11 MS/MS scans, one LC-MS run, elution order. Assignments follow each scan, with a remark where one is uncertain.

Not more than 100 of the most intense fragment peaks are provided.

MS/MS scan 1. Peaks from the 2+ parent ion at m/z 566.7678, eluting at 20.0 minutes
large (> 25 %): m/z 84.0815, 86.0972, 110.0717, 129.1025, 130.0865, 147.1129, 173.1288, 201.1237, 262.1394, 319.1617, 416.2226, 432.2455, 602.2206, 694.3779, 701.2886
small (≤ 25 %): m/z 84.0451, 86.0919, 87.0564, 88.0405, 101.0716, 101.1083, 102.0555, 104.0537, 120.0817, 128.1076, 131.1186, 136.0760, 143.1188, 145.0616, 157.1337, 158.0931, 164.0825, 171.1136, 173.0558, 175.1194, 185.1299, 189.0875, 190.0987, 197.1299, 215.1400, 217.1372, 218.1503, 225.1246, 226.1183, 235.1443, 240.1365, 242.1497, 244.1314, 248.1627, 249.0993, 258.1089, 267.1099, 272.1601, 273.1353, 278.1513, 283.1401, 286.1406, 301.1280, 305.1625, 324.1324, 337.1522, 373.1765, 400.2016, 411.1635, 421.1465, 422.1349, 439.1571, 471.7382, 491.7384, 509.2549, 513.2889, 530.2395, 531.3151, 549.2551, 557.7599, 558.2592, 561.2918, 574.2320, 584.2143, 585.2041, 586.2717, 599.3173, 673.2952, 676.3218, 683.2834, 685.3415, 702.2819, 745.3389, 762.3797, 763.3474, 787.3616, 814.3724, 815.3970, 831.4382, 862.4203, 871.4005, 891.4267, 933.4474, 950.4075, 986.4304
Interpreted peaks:
mz,ion
86.0972,immonium L/I
129.1025,y1-18
147.1129,y1
84.0815,immonium K-17
110.0717,immonium H
319.1617,y3
130.0865,y1-17
602.2206,b5
701.2886,b6
416.2226,y7^2
432.2455,y4
694.3779,y6
262.1394,y2
439.1571,b4
102.0555,immonium E
558.2592,p-17^2
509.2549,y9^2
531.3151,y5
136.0760,immonium Y
411.1635,a4
84.0451,immonium E-18
831.4382,y7
267.1099,internal-EH
814.3724,b7
557.7599,p-18^2
173.0558,b2
301.1280,internal-HY
249.0993,internal-EH-18
143.1188,internal-IG-28
145.0616,a2
584.2143,b5-18
171.1136,internal-IG
324.1324,internal-GEH
88.0405,a1
986.4304,b9
422.1349,b4-17
871.4005,b8
286.1406,internal-IGD
400.2016,internal-HYV
273.1353,internal-HY-28
673.2952,a6
471.7382,y8-18^2
683.2834,b6-18
244.1314,y2-18
421.1465,b4-18
101.1083,immonium K
Match: N(deam)GEHYVIGDK (99%)
Chemical formula: C49H73N13O18
Calculated monoisotopic mass: 1131.5197 Da
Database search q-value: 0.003

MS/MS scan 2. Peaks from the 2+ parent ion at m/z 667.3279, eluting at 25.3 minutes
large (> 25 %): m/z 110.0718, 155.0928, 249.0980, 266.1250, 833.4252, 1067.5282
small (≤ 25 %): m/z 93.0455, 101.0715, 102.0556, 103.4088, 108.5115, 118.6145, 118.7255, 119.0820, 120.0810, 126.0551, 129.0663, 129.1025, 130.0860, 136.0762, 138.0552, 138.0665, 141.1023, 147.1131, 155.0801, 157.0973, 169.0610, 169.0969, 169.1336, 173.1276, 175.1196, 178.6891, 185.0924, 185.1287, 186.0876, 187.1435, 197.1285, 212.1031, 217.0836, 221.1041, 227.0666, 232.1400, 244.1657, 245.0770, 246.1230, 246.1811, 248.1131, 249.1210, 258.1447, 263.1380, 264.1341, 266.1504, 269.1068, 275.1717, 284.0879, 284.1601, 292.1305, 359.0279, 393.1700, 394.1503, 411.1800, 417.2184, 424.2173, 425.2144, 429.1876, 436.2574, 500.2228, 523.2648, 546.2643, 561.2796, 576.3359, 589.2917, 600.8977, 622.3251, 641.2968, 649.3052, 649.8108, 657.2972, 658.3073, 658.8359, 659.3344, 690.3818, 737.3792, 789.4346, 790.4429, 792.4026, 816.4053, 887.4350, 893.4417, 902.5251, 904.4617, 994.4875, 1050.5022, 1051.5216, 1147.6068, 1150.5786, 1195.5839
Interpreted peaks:
mz,ion
110.0718,immonium H
1067.5282,y9
266.1250,b2
833.4252,y7
249.0980,b2-17
904.4617,y8
1195.5839,y10
175.1196,y1
411.1800,b3-18
248.1131,b2-18
212.1031,internal-PN
429.1876,b3
264.1341,internal-QY-28
136.0762,immonium Y
589.2917,y10-18^2
292.1305,internal-QY
101.0715,immonium Q
500.2228,b4
658.3073,p-17^2
816.4053,y7-17
120.0810,immonium F
417.2184,y7^2
523.2648,y4
169.0969,internal-AP
887.4350,y8-17
1050.5022,y9-17
141.1023,internal-AP-28
622.3251,y5
425.2144,internal-PNVN
Match: HQYAPNVNSFR picked at isotope +1 (99%)
Chemical formula: C59H85N19O17
Calculated monoisotopic mass: 1331.6371 Da
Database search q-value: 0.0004

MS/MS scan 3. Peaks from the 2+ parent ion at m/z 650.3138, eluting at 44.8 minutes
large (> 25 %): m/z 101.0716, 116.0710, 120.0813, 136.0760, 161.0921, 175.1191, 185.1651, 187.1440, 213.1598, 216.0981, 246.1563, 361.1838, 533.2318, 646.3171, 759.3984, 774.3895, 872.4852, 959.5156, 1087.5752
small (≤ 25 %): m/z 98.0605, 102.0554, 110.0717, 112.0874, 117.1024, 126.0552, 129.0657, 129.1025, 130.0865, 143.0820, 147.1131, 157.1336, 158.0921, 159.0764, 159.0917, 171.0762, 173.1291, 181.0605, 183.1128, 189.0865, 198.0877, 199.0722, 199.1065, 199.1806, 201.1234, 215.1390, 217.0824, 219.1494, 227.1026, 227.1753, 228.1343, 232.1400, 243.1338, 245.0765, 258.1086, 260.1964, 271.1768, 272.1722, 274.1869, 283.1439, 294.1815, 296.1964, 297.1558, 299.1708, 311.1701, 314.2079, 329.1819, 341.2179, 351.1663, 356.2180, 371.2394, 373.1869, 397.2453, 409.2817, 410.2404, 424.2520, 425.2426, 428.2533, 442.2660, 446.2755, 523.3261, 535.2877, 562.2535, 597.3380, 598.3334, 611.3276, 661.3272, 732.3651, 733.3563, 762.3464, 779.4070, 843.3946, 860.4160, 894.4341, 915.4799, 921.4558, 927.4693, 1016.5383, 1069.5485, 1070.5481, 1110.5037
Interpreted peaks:
mz,ion
120.0813,immonium F
175.1191,y1
136.0760,immonium Y
216.0981,b3
774.3895,y6
198.0877,b3-18
102.0554,immonium E
921.4558,y7
611.3276,y5
158.0921,y1-17
110.0717,immonium H
159.0764,b2
112.0874,immonium R-17
271.1768,y2-17
Match: TGGYFYGEHLR (85%)
Chemical formula: C60H82N16O17
Calculated monoisotopic mass: 1298.6044 Da
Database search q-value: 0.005

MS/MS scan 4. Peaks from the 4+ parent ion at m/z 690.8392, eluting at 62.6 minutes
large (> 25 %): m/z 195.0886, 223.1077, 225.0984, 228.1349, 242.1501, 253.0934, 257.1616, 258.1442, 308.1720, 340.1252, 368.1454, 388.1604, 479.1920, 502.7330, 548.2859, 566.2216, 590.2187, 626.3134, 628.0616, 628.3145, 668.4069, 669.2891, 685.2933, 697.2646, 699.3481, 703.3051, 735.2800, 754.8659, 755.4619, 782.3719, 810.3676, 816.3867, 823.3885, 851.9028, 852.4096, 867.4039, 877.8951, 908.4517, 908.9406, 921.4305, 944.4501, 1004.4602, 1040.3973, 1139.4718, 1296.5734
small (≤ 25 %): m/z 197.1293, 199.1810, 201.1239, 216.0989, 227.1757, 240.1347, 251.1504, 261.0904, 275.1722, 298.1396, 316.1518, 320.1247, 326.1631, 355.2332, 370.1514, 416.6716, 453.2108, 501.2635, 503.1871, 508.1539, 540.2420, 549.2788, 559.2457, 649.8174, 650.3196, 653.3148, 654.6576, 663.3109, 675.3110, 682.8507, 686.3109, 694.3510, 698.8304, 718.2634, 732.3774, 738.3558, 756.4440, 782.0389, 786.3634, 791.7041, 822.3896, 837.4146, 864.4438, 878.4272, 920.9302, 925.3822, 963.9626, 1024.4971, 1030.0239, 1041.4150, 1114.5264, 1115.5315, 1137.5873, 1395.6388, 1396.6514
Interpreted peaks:
mz,ion
867.4039,y7
703.3051,b6
548.2859,y4
628.3145,y21^4 iso1
308.1720,internal-IGH
852.4096,y14^2 iso1
810.3676,y6
628.0616,y21^4
258.1442,y2-17
851.9028,y14^2
816.3867,b7
685.2933,b6-18
626.3134,b11^2
223.1077,a2
1296.5734,y10
944.4501,b8
502.7330,y8^2
754.8659,y12^2
908.4517,y15^2
340.1252,internal-SHD
388.1604,b3
1004.4602,y8
590.2187,b5
257.1616,y2-18
823.3885,y13^2
878.4272,b15^2
663.3109,y5
370.1514,b3-18
320.1247,internal-GFD
503.1871,b4
1396.6514,y11 iso1
453.2108,internal-HDSI
682.8507,b12^2
963.9626,y16-17^2
275.1722,y2
298.1396,internal-DSI-18
675.3110,a6
316.1518,internal-DSI
649.8174,y22^4
1395.6388,y11
355.2332,internal-IIQ
732.3774,b13^2
Match: YSHDSIIQIGHLVYEHGFDC(cam)LQK picked at isotope +1 (99%)
Chemical formula: C124H183N33O37S
Calculated monoisotopic mass: 2758.3173 Da
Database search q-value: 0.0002

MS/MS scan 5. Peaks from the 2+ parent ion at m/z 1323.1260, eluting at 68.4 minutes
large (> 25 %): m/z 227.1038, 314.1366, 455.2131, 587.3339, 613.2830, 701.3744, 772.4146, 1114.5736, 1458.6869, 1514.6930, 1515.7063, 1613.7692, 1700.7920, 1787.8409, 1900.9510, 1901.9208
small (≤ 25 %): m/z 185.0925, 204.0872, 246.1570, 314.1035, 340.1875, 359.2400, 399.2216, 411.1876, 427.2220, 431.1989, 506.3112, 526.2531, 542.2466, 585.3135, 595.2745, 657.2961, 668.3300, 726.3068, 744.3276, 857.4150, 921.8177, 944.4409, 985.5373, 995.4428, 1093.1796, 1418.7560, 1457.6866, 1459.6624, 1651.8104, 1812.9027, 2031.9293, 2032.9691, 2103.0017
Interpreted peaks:
mz,ion
1515.7063,y15 iso1
1514.6930,y15
1787.8409,y18
587.3339,y5
613.2830,b6
1700.7920,y17
1900.9510,y19
455.2131,internal-PELD
1613.7692,y16
314.1366,b3
701.3744,y6
772.4146,y7
227.1038,internal-PE
1458.6869,y14 iso1
1114.5736,y10
1457.6866,y14
595.2745,b6-18
542.2466,b5
2031.9293,y20
744.3276,b7
2103.0017,y21
857.4150,b8
726.3068,b7-18
985.5373,y9
526.2531,internal-PELDA
340.1875,internal-PEL
359.2400,y3
657.2961,internal-PELDAM
944.4409,b9
399.2216,a4
427.2220,b4
246.1570,y2
431.1989,internal-LDAM
185.0925,b2
Match: SPELDAMLSSVGGGNDENVANPMLAR picked at isotope +1 (99%)
Chemical formula: C108H178N32O41S2
Calculated monoisotopic mass: 2643.2269 Da
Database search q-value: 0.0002

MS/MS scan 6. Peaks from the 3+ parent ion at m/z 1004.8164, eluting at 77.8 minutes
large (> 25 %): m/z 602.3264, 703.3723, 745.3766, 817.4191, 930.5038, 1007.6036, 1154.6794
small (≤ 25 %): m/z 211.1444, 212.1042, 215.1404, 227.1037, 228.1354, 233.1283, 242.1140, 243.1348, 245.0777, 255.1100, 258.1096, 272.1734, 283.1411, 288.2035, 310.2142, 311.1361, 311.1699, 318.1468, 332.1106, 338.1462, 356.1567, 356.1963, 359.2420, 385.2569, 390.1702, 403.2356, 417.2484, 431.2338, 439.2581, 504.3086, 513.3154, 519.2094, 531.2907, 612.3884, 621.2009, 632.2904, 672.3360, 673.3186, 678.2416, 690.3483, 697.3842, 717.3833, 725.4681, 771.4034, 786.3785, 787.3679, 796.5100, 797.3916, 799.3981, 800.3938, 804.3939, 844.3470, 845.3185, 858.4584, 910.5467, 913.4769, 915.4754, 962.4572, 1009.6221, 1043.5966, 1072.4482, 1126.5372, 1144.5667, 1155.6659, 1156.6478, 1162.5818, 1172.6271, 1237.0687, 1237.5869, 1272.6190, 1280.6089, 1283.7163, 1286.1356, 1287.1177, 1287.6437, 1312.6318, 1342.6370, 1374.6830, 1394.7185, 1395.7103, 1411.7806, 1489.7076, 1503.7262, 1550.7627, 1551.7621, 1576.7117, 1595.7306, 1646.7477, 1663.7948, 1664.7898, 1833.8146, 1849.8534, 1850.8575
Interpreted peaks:
mz,ion
817.4191,y7
930.5038,y8
703.3723,y6
602.3264,y5
531.2907,y4
800.3938,y7-17
1043.5966,y9
288.2035,y2
1172.6271,y10
1664.7898,y15 iso1
356.1567,b4-18
1374.6830,y12
1663.7948,y15
913.4769,y8-17
1287.6437,y11
1850.8575,y16 iso1
1144.5667,b12-18
799.3981,y7-18
318.1468,internal-PYG
787.3679,b8-17
255.1100,b3-18
1162.5818,b12
1849.8534,y16
1489.7076,y13
332.1106,internal-SDE
962.4572,b10
804.3939,b8
786.3785,b8-18
1646.7477,y15-17
417.2484,y3
Match: ANSTPYGLSATVWSSDSDELLNTANELR picked at isotope +1 (99%)
Chemical formula: C128H199N35O49
Calculated monoisotopic mass: 3010.4156 Da
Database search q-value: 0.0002

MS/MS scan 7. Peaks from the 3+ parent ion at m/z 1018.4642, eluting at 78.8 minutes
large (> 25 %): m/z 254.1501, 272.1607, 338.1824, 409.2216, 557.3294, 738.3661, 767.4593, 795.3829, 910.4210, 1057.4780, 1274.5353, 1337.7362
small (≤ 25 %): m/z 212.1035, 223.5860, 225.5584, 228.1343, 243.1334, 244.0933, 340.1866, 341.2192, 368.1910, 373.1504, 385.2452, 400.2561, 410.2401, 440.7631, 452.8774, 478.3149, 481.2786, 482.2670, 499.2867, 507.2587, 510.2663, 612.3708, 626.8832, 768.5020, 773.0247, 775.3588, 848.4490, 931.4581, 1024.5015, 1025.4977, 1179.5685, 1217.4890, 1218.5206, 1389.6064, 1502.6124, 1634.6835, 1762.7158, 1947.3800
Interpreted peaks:
mz,ion
795.3829,y7
910.4210,y8
254.1501,b3-18
409.2216,y3
1274.5353,y11
1057.4780,y9
338.1824,y2
738.3661,y6
272.1607,b3
510.2663,y4
1502.6124,y13
228.1343,internal-IN
1762.7158,y15
612.3708,b6
482.2670,b5-17
481.2786,b5-18
499.2867,b5
385.2452,b4
341.2192,internal-IIN
243.1334,internal-IE
Match: ASIINISSTMASIEMNNGC(cam)FDGPMTAYR picked at isotope +2 (98%)
Chemical formula: C127H203N35O44S4
Calculated monoisotopic mass: 3050.3606 Da
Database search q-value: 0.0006

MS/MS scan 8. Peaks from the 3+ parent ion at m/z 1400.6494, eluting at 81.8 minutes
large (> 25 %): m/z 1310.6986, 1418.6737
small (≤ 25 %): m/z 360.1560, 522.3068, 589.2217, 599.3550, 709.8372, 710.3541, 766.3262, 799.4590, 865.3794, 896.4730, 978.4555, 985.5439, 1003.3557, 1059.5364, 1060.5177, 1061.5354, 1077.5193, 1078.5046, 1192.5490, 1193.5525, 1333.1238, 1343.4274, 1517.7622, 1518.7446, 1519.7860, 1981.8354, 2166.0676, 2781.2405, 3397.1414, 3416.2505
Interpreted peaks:
mz,ion
1418.6737,y12
978.4555,b8
1059.5364,y9
865.3794,b7
1077.5193,b9
589.2217,b5
896.4730,y8
1517.7622,y13
1193.5525,b10 iso1
1192.5490,b10
709.8372,y12^2
360.1560,internal-PFD
522.3068,y4
Match: SDRDDYLIVDSTNSNDGIENTENLVPFDYGSVMLYAR picked at isotope +2 (50%); or SDRDDYLIVDSTNSN(deam)DGIENTENLVPFDYGSVMLYAR picked at isotope +1 (10%); or SDRDDYLIVDSTNSNDGIEN(deam)TENLVPFDYGSVMLYAR picked at isotope +1 (10%); or SDRDDYLIVDSTN(deam)SNDGIENTENLVPFDYGSVMLYAR picked at isotope +1 (10%)

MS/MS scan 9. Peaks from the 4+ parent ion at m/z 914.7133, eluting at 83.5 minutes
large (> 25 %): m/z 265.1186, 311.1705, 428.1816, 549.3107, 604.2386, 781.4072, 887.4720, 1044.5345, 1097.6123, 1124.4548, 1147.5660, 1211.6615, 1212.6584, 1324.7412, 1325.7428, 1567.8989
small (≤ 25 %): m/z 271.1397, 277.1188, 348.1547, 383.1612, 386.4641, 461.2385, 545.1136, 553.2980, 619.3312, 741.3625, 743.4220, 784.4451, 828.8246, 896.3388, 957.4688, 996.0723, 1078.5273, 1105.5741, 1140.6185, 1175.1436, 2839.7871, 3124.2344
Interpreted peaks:
mz,ion
1097.6123,y11
265.1186,b2
428.1816,b3
887.4720,y9
549.3107,y11^2
604.2386,internal-PYNND
1212.6584,y12 iso1
1325.7428,y13 iso1
1211.6615,y12
311.1705,internal-PVN
1324.7412,y13
743.4220,y7
553.2980,internal-PVNLE
Match: TYYLPYNNDYEIDPVNLEILNPIGSGHFGVVK picked at isotope +2 (50%)

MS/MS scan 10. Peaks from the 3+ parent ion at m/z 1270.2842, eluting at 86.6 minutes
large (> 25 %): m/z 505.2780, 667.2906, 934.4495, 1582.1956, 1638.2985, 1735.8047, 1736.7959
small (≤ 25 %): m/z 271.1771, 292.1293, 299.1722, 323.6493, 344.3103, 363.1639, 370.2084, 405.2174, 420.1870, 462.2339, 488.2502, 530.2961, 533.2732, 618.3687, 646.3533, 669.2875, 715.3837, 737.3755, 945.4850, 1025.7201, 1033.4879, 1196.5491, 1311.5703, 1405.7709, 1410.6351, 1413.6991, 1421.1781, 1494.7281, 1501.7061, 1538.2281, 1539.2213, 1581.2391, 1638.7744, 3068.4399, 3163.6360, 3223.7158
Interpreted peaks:
mz,ion
934.4495,y8
1736.7959,y15 iso1
1735.8047,y15
505.2780,a6
1638.2985,y29^2
667.2906,y5
292.1293,b3
1638.7744,y14
533.2732,b6
1196.5491,y10
1538.2281,y27^2
1311.5703,y11
1494.7281,y26^2
420.1870,b5
1421.1781,y25^2
646.3533,b7
1410.6351,y12
1033.4879,y18^2
299.1722,internal-GAGL
715.3837,b8-18
363.1639,b4
Match: AYGAGLLSSFGELQ(deam)YALSDKPEVVDFDPAVC(cam)C(cam)VTK picked at isotope +1 (60%); or AYGAGLLSSFGELQYALSDKPEVVDFDPAVC(cam)C(cam)VTK picked at isotope +2 (30%)

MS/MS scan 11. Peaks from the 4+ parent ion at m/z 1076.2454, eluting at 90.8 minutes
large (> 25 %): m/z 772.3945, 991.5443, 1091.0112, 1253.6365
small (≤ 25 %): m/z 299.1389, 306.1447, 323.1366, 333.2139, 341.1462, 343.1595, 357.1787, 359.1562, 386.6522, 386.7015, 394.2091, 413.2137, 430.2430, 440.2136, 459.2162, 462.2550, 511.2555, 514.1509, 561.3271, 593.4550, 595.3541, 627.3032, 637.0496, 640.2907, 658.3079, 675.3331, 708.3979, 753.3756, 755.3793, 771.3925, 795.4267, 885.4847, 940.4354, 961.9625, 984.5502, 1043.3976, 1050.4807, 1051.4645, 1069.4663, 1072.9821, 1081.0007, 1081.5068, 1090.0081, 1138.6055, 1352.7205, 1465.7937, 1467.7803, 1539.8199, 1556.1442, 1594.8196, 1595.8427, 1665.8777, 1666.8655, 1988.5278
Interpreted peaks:
mz,ion
772.3945,y8
885.4847,y9
440.2136,internal-PSGTP
386.7015,y8^2
984.5502,y10
306.1447,b3
675.3331,y7
1069.4663,b10
430.2430,y4
658.3079,y7-17
413.2137,y4-17
1051.4645,b10-18
755.3793,y8-17
357.1787,internal-TPSA
343.1595,internal-NVE
Match: AAYYSNGNVEIASN(deam)WLMEHMDDSDINDLFVIPSGTPSAR picked at isotope +1 (25%); or AAYYSNGNVEIASNWLMEHMDDSDIN(deam)DLFVIPSGTPSAR picked at isotope +1 (20%); or AAYYSNGNVEIASNWLMEHMDDSDINDLFVIPSGTPSAR picked at isotope +2 (10%); or AAYYSN(deam)GNVEIASNWLMEHMDDSDINDLFVIPSGTPSAR picked at isotope +1 (5%)

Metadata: Protein digestion was performed with trypsin. The method of fragmentation was HCD.